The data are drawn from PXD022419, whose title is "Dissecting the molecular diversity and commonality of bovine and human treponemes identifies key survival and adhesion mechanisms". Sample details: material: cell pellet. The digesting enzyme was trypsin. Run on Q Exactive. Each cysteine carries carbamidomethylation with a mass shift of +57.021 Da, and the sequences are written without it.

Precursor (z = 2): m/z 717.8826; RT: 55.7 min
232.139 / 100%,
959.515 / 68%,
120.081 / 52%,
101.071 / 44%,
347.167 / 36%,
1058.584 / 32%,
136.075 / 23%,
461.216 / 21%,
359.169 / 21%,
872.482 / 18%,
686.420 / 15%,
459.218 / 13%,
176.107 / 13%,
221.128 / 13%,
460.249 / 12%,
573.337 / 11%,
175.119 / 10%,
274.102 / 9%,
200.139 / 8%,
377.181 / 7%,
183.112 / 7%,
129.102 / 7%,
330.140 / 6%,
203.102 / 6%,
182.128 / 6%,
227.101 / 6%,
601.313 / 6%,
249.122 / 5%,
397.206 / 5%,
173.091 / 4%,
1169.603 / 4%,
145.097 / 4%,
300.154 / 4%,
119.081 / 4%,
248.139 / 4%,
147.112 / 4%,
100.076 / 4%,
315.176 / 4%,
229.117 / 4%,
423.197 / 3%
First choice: FTQVSGEILLN[Deamidated]GR 99%
Chemical formula: C63H103N17O21
Mass error: -0.6 ppm
Share of listed intensity explained: 78%
Bond coverage: 10 of 12
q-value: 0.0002
Source protein: Oligopeptide/dipeptide ABC transporter, ATP-binding protein domain (HMPREF9195_01697, A0AA87TFU5)
Location: 64-76
Observed mass: 1433.751 Da
Order taken from the database: F1-T2, G6-E7
Fragment assignments: Q immonium (101.071), F immonium (120.081), y1 (175.119), a2 (221.128), LN[Deamidated] internal (229.117), y2 (232.139), b2 (249.122), SGE internal (274.102), GEI internal (300.154), y3-NH3 (330.140), y3 (347.167), b3-H2O (359.169), b3 (377.181), b4-NH3 (459.218), y4 (460.249), y5 (573.337), y6 (686.420), y8 (872.482), y9 (959.515), y10 (1058.584), y11-NH3 (1169.603)